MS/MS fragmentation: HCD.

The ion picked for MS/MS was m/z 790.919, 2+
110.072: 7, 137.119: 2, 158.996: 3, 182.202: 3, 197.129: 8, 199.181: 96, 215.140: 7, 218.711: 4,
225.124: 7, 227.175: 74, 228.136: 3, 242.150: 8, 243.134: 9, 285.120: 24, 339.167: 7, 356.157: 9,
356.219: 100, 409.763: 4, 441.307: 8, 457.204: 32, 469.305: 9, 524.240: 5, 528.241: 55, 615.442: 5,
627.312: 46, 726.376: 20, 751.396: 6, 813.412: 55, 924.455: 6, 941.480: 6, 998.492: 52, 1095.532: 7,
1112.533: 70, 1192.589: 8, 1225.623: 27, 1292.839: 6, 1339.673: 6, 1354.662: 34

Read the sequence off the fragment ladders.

Since the precursor at m/z 790.919 has charge 2+, its neutral mass is 1579.823 Da.

y ladder from the C-terminus, baseline water + proton = 19.018:
y2 285.120: +266.102 = possibly E + H (order not shown)
y3 356.157: +71.037 = A
y4 457.204: +101.047 = T
y5 528.241: +71.037 = A
y6 627.312: +99.071 = V
y7 726.376: +99.064 = V
y8 813.412: +87.036 = S
y9 941.480: +128.068 = Q
y10 998.492: +57.012 = G
y11 1112.533: +114.041 = N
y12 1225.623: +113.090 = L/I
y13 1354.662: +129.039 = E
The whole peptide (MH+) lies 226.17 above the last y ion, matching perhaps L/I + L/I

b ions: N-terminus first, starting mass one proton (1.007):
b2 227.175: +226.168 = perhaps L/I + L/I
b3 356.219: +129.044 = E
b4 469.305: +113.086 = L/I

Combined: [226.168 Da]ELNGQSVVATA[266.102 Da]. These steps give only the mass of each gap. I and L are not distinguished.

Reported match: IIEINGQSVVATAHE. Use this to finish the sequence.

226.168 = II (calculated 226.168)
266.102 = HE (calculated 266.102)
Peptide mass: 1579.821 Da (calculated).

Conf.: 99%
Assigned peaks:
110.072  immonium H
199.181  a2
215.140  internal IE-CO
225.124  internal IE-H2O
227.175  b2
228.136  internal IN
243.134  internal IE
285.120  y2
356.157  y3
356.219  b3
441.307  a4
457.204  y4
469.305  b4
528.241  y5
627.312  y6
726.376  y7
751.396  b7-NH3
813.412  y8
924.455  y9-NH3
941.480  y9
998.492  y10
1112.533  y11
1225.623  y12
1354.662  y13